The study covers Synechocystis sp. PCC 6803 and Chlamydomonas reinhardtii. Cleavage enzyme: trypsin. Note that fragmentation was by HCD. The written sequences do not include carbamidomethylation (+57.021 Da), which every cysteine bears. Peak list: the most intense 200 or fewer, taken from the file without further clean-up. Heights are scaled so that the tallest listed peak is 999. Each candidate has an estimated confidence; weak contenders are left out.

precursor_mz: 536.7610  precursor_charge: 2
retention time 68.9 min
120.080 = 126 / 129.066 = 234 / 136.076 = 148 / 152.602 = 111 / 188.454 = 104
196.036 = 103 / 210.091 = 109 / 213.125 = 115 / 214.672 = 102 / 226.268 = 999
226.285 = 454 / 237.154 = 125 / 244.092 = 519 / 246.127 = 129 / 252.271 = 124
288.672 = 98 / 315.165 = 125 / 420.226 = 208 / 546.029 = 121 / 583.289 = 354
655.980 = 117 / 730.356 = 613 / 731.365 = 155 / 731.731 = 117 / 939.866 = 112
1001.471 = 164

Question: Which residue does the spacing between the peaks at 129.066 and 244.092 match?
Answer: Spacing 115.026 -> aspartate (D), residue mass 115.027.

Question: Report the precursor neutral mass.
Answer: Neutral mass = 2 × (m/z − 1.00728) = 1071.507 Da.

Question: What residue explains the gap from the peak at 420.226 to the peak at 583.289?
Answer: Here the gap is 163.063, a match for tyrosine (Y) with its residue mass of 163.063.

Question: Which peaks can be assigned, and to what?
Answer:
immonium F: 120.080
b2: 129.066
immonium Y: 136.076
b3: 244.092
y3: 420.226
y4: 583.289
y5: 730.356
y5 isotope: 731.365
y8: 1001.471

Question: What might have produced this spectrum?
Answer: AGDVFYCLK
P(correct): 0.99
Competing matches: none in contention

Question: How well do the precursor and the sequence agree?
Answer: Theoretical m/z = 536.7602, thus error = +1.4 ppm.

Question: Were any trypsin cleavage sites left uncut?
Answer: There are none.

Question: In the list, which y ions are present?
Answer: y3, y4, y5 and y8.